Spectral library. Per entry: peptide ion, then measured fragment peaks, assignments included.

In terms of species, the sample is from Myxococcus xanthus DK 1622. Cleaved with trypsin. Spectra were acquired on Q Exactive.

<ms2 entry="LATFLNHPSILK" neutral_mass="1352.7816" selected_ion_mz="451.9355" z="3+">
<ions>
<Peak mz="101.071" intensity="70"/>
<Peak mz="104.053" intensity="844"/>
<Peak mz="110.072" intensity="416" label="imm. H"/>
<Peak mz="116.071" intensity="145"/>
<Peak mz="120.081" intensity="899" label="imm. F"/>
<Peak mz="129.103" intensity="808" label="y1-H2O"/>
<Peak mz="130.086" intensity="450" label="y1-NH3"/>
<Peak mz="136.076" intensity="143"/>
<Peak mz="143.082" intensity="122"/>
<Peak mz="145.097" intensity="103"/>
<Peak mz="147.113" intensity="560" label="y1"/>
<Peak mz="157.134" intensity="999" label="a2"/>
<Peak mz="161.092" intensity="380"/>
<Peak mz="171.077" intensity="119"/>
<Peak mz="173.093" intensity="113"/>
<Peak mz="173.128" intensity="147"/>
<Peak mz="175.119" intensity="392"/>
<Peak mz="185.093" intensity="96"/>
<Peak mz="185.129" intensity="552" label="b2"/>
<Peak mz="189.087" intensity="334"/>
<Peak mz="201.124" intensity="75"/>
<Peak mz="213.087" intensity="99"/>
<Peak mz="221.128" intensity="743"/>
<Peak mz="226.118" intensity="107"/>
<Peak mz="231.114" intensity="82"/>
<Peak mz="233.166" intensity="101"/>
<Peak mz="244.130" intensity="144"/>
<Peak mz="249.123" intensity="312"/>
<Peak mz="252.109" intensity="75"/>
<Peak mz="260.197" intensity="277" label="y2"/>
<Peak mz="284.161" intensity="155"/>
<Peak mz="288.203" intensity="72"/>
<Peak mz="298.176" intensity="148" label="internal-PSI"/>
<Peak mz="302.148" intensity="150"/>
<Peak mz="322.187" intensity="131"/>
<Peak mz="341.183" intensity="101"/>
<Peak mz="347.716" intensity="69" label="y6++"/>
<Peak mz="365.193" intensity="93" label="internal-LNH"/>
<Peak mz="401.287" intensity="126"/>
<Peak mz="404.738" intensity="87" label="y7++"/>
<Peak mz="435.274" intensity="103"/>
<Peak mz="461.277" intensity="131" label="y8++"/>
<Peak mz="505.281" intensity="86"/>
<Peak mz="530.330" intensity="264"/>
<Peak mz="534.813" intensity="167" label="y9++"/>
<Peak mz="536.321" intensity="153"/>
<Peak mz="557.366" intensity="569" label="y5"/>
<Peak mz="585.326" intensity="142"/>
<Peak mz="585.839" intensity="65"/>
<Peak mz="601.367" intensity="715"/>
<Peak mz="611.317" intensity="97"/>
<Peak mz="611.838" intensity="71"/>
<Peak mz="662.361" intensity="69"/>
<Peak mz="667.356" intensity="141"/>
<Peak mz="694.427" intensity="123" label="y6"/>
<Peak mz="714.452" intensity="458"/>
<Peak mz="782.386" intensity="280"/>
<Peak mz="783.378" intensity="103"/>
<Peak mz="801.485" intensity="101"/>
<Peak mz="808.468" intensity="231" label="y7"/>
<Peak mz="881.457" intensity="270"/>
<Peak mz="921.553" intensity="195" label="y8"/>
<Peak mz="1009.548" intensity="65"/>
<Peak mz="1068.617" intensity="65" label="y9"/>
</ions>
</ms2>
ID confidence: 0.99

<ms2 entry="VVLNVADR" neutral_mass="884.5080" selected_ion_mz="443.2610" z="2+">
<ions>
<Peak mz="66.520" intensity="62"/>
<Peak mz="66.524" intensity="18"/>
<Peak mz="70.066" intensity="105"/>
<Peak mz="72.082" intensity="999" label="imm. V"/>
<Peak mz="74.061" intensity="17"/>
<Peak mz="84.045" intensity="22"/>
<Peak mz="84.082" intensity="42"/>
<Peak mz="86.097" intensity="428" label="imm. L/I"/>
<Peak mz="90.056" intensity="23"/>
<Peak mz="101.071" intensity="44"/>
<Peak mz="102.055" intensity="19"/>
<Peak mz="110.072" intensity="28"/>
<Peak mz="112.087" intensity="22" label="imm. R-NH3"/>
<Peak mz="120.081" intensity="56"/>
<Peak mz="129.102" intensity="54"/>
<Peak mz="136.076" intensity="67"/>
<Peak mz="147.113" intensity="24"/>
<Peak mz="157.134" intensity="18"/>
<Peak mz="158.092" intensity="25" label="y1-NH3"/>
<Peak mz="171.149" intensity="687" label="a2"/>
<Peak mz="173.092" intensity="16"/>
<Peak mz="175.119" intensity="222" label="y1"/>
<Peak mz="183.113" intensity="21"/>
<Peak mz="185.165" intensity="49" label="internal-VL-CO"/>
<Peak mz="186.124" intensity="17" label="internal-NV-CO"/>
<Peak mz="187.108" intensity="19"/>
<Peak mz="199.144" intensity="320" label="b2"/>
<Peak mz="201.123" intensity="26"/>
<Peak mz="213.160" intensity="25" label="internal-VL"/>
<Peak mz="214.118" intensity="23" label="internal-NV"/>
<Peak mz="228.134" intensity="85" label="internal-LN"/>
<Peak mz="273.119" intensity="21" label="y2-NH3"/>
<Peak mz="283.144" intensity="17"/>
<Peak mz="290.145" intensity="23" label="y2"/>
<Peak mz="327.204" intensity="36" label="internal-VLN"/>
<Peak mz="344.157" intensity="23" label="y3-NH3"/>
<Peak mz="361.183" intensity="107" label="y3"/>
<Peak mz="460.251" intensity="84" label="y4"/>
<Peak mz="491.248" intensity="16"/>
<Peak mz="557.271" intensity="31" label="y5-NH3"/>
<Peak mz="574.294" intensity="224" label="y5"/>
<Peak mz="576.292" intensity="21"/>
<Peak mz="627.347" intensity="23"/>
<Peak mz="670.351" intensity="15" label="y6-NH3"/>
<Peak mz="687.378" intensity="511" label="y6"/>
<Peak mz="740.437" intensity="16"/>
<Peak mz="786.447" intensity="48" label="y7"/>
</ions>
</ms2>
ID confidence: 0.99

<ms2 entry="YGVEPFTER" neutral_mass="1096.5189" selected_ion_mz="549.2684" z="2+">
<ions>
<Peak mz="84.045" intensity="63" label="imm. E-H2O"/>
<Peak mz="84.082" intensity="162"/>
<Peak mz="86.097" intensity="578"/>
<Peak mz="101.071" intensity="88"/>
<Peak mz="102.056" intensity="78" label="imm. E"/>
<Peak mz="104.053" intensity="95"/>
<Peak mz="110.072" intensity="320"/>
<Peak mz="112.087" intensity="40" label="imm. R-NH3"/>
<Peak mz="120.081" intensity="200" label="imm. F"/>
<Peak mz="129.103" intensity="280" label="internal-GV-CO"/>
<Peak mz="136.076" intensity="956" label="imm. Y"/>
<Peak mz="143.118" intensity="67"/>
<Peak mz="147.077" intensity="49"/>
<Peak mz="147.113" intensity="81"/>
<Peak mz="148.076" intensity="47"/>
<Peak mz="157.097" intensity="128" label="internal-GV"/>
<Peak mz="158.092" intensity="54" label="y1-NH3"/>
<Peak mz="166.061" intensity="49"/>
<Peak mz="175.119" intensity="366" label="y1"/>
<Peak mz="185.166" intensity="43"/>
<Peak mz="187.144" intensity="702"/>
<Peak mz="193.097" intensity="77" label="a2"/>
<Peak mz="197.128" intensity="56"/>
<Peak mz="201.124" intensity="113" label="internal-VE-CO"/>
<Peak mz="211.144" intensity="41"/>
<Peak mz="215.139" intensity="264"/>
<Peak mz="217.135" intensity="59"/>
<Peak mz="221.092" intensity="594" label="b2"/>
<Peak mz="225.099" intensity="121"/>
<Peak mz="229.118" intensity="105" label="internal-VE"/>
<Peak mz="235.119" intensity="217"/>
<Peak mz="244.165" intensity="101"/>
<Peak mz="256.165" intensity="52"/>
<Peak mz="275.139" intensity="56"/>
<Peak mz="286.139" intensity="56" label="internal-GVE"/>
<Peak mz="304.162" intensity="45" label="y2"/>
<Peak mz="306.158" intensity="47"/>
<Peak mz="320.160" intensity="151" label="b3"/>
<Peak mz="322.152" intensity="40"/>
<Peak mz="325.168" intensity="147" label="y5++"/>
<Peak mz="332.133" intensity="43"/>
<Peak mz="350.139" intensity="39"/>
<Peak mz="405.210" intensity="75" label="y3"/>
<Peak mz="433.716" intensity="62"/>
<Peak mz="442.722" intensity="42"/>
<Peak mz="449.206" intensity="42" label="b4"/>
<Peak mz="522.232" intensity="46"/>
<Peak mz="552.276" intensity="87" label="y4"/>
<Peak mz="587.315" intensity="41"/>
<Peak mz="632.308" intensity="50" label="y5-NH3"/>
<Peak mz="649.331" intensity="999" label="y5"/>
<Peak mz="660.346" intensity="189"/>
<Peak mz="688.369" intensity="65"/>
<Peak mz="727.381" intensity="58"/>
<Peak mz="736.365" intensity="78"/>
<Peak mz="747.378" intensity="153"/>
<Peak mz="752.360" intensity="56"/>
<Peak mz="760.361" intensity="94" label="y6-H2O"/>
<Peak mz="778.373" intensity="277" label="y6"/>
<Peak mz="819.402" intensity="195"/>
<Peak mz="841.475" intensity="49"/>
<Peak mz="877.442" intensity="85" label="y7"/>
<Peak mz="883.398" intensity="82"/>
<Peak mz="934.464" intensity="239" label="y8"/>
</ions>
</ms2>
ID confidence: 0.99